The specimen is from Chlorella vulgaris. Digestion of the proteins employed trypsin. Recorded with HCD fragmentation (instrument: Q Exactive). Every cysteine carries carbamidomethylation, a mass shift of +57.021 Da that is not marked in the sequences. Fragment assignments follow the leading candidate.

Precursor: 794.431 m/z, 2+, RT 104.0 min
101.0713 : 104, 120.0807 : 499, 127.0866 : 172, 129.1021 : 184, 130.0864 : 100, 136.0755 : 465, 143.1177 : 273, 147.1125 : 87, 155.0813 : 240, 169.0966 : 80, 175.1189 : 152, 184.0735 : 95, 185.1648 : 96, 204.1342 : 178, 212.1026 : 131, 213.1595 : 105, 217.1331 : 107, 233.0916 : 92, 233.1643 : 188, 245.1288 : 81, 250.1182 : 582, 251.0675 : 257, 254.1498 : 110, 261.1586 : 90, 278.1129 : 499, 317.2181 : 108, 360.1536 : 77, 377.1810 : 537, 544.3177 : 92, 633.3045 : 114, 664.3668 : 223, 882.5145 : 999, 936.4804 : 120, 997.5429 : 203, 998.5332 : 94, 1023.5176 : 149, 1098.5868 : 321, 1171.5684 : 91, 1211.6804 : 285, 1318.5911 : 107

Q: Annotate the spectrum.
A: 175.1189 is y1+ +R, 544.3177 is y5+, 882.5145 is y9+, 997.5429 is y10+ +D, 1098.5868 is y11+ +T, 1211.6804 is y12+ +L, 278.1129 is b2+ +NY, 377.1810 is b3+ +V, 360.1536 is b3-NH3+, 250.1182 is a2+, 169.0966 is internal-PA, 185.1648 is internal-VL-CO, 213.1595 is internal-VL, 136.0755 is imm Y

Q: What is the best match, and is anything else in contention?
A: NYVLTDPAAVAANLR (confident, 99%)